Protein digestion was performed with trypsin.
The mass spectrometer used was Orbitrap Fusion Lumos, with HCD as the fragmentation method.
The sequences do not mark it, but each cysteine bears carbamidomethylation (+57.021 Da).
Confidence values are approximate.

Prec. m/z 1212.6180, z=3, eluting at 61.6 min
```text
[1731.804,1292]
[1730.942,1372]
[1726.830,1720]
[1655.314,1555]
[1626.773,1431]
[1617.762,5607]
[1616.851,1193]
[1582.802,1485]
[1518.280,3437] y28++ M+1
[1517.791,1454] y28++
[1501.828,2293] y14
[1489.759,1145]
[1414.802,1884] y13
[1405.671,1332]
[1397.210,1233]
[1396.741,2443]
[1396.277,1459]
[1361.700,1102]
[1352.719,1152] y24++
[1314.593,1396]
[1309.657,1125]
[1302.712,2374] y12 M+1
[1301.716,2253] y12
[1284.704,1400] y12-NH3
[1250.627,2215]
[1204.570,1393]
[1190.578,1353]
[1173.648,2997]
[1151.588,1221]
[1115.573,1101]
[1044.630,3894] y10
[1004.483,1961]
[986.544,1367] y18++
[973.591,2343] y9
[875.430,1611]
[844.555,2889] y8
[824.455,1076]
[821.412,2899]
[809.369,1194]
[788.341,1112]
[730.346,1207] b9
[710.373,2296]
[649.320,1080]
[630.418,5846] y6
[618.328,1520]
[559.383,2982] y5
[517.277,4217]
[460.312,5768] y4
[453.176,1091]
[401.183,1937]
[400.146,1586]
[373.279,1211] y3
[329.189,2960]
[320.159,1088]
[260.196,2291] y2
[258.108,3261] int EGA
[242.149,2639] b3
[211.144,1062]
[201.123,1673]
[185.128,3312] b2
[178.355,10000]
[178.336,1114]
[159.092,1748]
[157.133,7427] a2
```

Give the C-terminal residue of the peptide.
K, that is, lysine.

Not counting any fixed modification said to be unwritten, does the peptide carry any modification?
The answer is no.

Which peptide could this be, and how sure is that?
AIGSGSEGADSSLQEQFNKDLSLQEAETIAVSILK (confidence 0.99)
Likely also present: WVDFFNPDSQSVEWATPWSK [z=2] - b3 401.183, y4 517.277, y5 618.328, y8 1004.483, y10 1190.578, y12 1405.671, y15 1731.804